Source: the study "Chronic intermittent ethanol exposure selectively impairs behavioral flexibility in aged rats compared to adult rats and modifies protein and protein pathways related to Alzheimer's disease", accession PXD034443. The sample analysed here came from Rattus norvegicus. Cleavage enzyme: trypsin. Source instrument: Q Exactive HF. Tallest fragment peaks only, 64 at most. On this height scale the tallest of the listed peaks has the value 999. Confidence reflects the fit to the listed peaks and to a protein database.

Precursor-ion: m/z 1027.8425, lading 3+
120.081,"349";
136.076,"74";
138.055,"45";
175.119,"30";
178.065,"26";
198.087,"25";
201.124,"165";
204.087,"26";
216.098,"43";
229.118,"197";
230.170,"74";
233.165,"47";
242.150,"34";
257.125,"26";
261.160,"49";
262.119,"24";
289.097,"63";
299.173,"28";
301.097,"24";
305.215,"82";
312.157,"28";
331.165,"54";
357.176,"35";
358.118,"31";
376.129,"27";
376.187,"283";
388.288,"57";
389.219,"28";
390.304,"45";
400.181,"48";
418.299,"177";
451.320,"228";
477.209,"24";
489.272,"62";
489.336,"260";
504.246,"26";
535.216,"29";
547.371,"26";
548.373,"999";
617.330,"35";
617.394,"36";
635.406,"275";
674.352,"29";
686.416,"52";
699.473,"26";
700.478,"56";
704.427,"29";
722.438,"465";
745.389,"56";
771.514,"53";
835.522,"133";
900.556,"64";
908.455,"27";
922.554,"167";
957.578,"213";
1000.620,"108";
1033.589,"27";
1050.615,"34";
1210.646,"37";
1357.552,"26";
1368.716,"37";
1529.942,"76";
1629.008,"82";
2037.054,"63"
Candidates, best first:
1. DLFLQGAYDTISQNFGTC(+57.02)QSLSSPK(+304.21): 99%
Modified residues: carbamidomethylation on C18 and a TMTpro tag on K25
Chemical formula: C129[13C]7H210N32[15N]2O45S
Calculated mass: 3080.5086 Da
Mass error: -0.9 ppm
Share of listed intensity explained: 70%
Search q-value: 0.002
Taxon: Rattus norvegicus
Precursor neutral mass: 3080.506 Da
Stretches of unproven order: D1-L2, D9-F15, G16-T17
Identified fragments: 120.081 -> imm(F) | 136.076 -> imm(Y) | 198.087 -> internal SQ-H2O | 201.124 -> a2 | 216.098 -> internal SQ | 229.118 -> b2 | 233.165 -> internal LF-CO | 242.150 -> internal LQ | 257.125 -> internal QGA | 261.160 -> internal LF | 262.119 -> internal NF | 289.097 -> internal C(+57.02)Q | 299.173 -> internal LQG | 305.215 -> whole tag | 358.118 -> internal C(+57.02)QS-H2O | 376.129 -> internal C(+57.02)QS | 376.187 -> b3 | 389.219 -> internal FLQ | 451.320 -> y1 | 477.209 -> internal SQNF | 489.272 -> b4 | 548.373 -> y2 | 617.330 -> b5 | 617.394 -> y3-H2O | 635.406 -> y3 | 674.352 -> b6 | 704.427 -> y4-H2O | 722.438 -> y4 | 745.389 -> b7 | 835.522 -> y5 | 908.455 -> b8 | 922.554 -> y6 | 1033.589 -> y7-NH3 | 1050.615 -> y7 | 1210.646 -> y8 | 1368.716 -> y10